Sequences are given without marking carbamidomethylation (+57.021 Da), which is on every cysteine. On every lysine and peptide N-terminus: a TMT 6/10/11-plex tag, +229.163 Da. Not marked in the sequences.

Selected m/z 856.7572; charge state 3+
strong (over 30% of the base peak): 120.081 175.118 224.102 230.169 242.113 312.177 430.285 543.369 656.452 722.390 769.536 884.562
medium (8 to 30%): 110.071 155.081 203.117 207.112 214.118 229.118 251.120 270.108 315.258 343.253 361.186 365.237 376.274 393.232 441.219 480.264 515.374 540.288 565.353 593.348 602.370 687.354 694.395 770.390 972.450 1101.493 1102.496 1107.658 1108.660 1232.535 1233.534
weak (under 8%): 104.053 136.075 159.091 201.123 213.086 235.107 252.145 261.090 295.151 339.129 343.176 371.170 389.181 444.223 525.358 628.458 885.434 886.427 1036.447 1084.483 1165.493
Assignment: ISLLLDPGSFMESDM(+15.99)FVEHR
Match probability: 0.99
Mods: oxidation on M15
Formula: C111[13C]4H179N26[15N]O35S2
Bonds covered: 13 of 19
Species: Mus musculus
Precursor neutral mass: 2567.250 Da
Ion assignments: 884.562 (b6), 120.081 (imm F), 656.452 (b4), 230.169 (intact tag), 543.369 (b3), 312.177 (y2), 175.118 (y1), 224.102 (int. PGS-H2O), 242.113 (int. PGS), 430.285 (b2), 769.536 (b5), 155.081 (int. PG), 343.253 (b1), 972.450 (y8-CH4SO), 441.219 (y3), 770.390 (y6-CH4SO), 1102.496 (y9-CH4SO iso1), 1101.493 (y9-CH4SO), 315.258 (a1), 110.071 (imm H), 1233.534 (y10-CH4SO iso1), 515.374 (a3), 687.354 (y5), 229.118 (int. LD), 540.288 (y4), 1108.660 (b9-H2O iso1), 207.112 (int. SF-CO), 1232.535 (y10-CH4SO), 1107.658 (b9-H2O), 270.108 (int. DPG), 104.053 (imm M), 525.358 (b3-H2O), 213.086 (int. DP), 235.107 (int. SF), 1036.447 (y8), 1165.493 (y9), 295.151 (y2-NH3), 201.123 (int. SL), 261.090 (int. ME), 389.181 (int. PGSF), 628.458 (a4)

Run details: This sample is of Mus musculus origin. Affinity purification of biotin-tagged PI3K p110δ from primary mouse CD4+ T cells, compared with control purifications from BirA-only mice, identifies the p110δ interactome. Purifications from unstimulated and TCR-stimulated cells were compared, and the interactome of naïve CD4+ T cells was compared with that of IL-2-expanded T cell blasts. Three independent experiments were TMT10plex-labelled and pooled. Experimental condition: material: CD4+ T cell blasts; extract: streptavidin affinity purification; mixed: p110δ-AviTag vs control pull-down, unstimulated vs TCR-stimulated. Proteins were digested with trypsin. The instrument was Q Exactive Plus, and the fragmentation method was HCD.